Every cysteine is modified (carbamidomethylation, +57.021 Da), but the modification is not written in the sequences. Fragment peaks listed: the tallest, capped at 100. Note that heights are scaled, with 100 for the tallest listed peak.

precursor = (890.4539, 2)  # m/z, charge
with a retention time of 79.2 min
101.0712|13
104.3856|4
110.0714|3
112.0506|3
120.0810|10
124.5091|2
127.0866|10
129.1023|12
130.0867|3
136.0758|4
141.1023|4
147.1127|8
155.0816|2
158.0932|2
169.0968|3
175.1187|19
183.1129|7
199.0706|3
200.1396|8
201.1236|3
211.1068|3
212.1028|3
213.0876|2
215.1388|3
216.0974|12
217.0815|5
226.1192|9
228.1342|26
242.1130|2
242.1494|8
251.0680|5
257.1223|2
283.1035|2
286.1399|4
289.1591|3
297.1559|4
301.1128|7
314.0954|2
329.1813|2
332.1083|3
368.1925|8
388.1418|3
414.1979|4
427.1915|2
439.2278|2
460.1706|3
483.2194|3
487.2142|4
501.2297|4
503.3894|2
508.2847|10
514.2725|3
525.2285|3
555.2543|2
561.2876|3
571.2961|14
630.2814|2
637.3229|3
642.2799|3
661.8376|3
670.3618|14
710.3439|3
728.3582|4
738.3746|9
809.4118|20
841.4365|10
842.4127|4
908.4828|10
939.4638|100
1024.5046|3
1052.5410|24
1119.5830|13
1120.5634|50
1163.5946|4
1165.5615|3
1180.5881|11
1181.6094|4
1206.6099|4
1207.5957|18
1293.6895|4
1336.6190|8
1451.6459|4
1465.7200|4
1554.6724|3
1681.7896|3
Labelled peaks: 101.0712 is imm Q | 158.0932 is y1-NH3 | 169.0968 is b2-H2O | 175.1187 is y1 | 212.1028 is int(GPG) | 226.1192 is int(PGA) | 286.1399 is int(GDL) | 289.1591 is y3 | 297.1559 is b3-H2O | 301.1128 is int(QGD) | 414.1979 is int(QGDL) | 487.2142 is b5 | 514.2725 is y6 | 571.2961 is y7 | 670.3618 is y8 | 710.3439 is b7-H2O | 728.3582 is b7 | 841.4365 is b8 | 842.4127 is y10 | 939.4638 is y11 | 1052.5410 is y12 | 1163.5946 is y13-NH3 | 1180.5881 is y13 | 1293.6895 is y14 | 1465.7200 is y16
First choice: VSQGDLQLPGDVGPGAGGR (99%)
Monoisotopic mass: 1778.8911 Da; Error: +1.2 ppm; Bond coverage: 11 of 18; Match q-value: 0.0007; From protein: Uncharacterized protein (D9Q98_005841, A0A9D4Z0B0); Location: 44-62; Taxon: Chlorella vulgaris; Residues whose order the peaks leave open: V1-Q3, G4-D5, G10-D11, P14-A16

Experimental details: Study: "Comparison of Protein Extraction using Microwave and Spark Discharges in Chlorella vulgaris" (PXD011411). Derived from Chlorella vulgaris. Recorded for this sample: material: whole cells; treatment: spark discharge; extract: pellet; time: directly processed. Digestion protease: trypsin. Mass spectrometer Q Exactive, fragmentation HCD.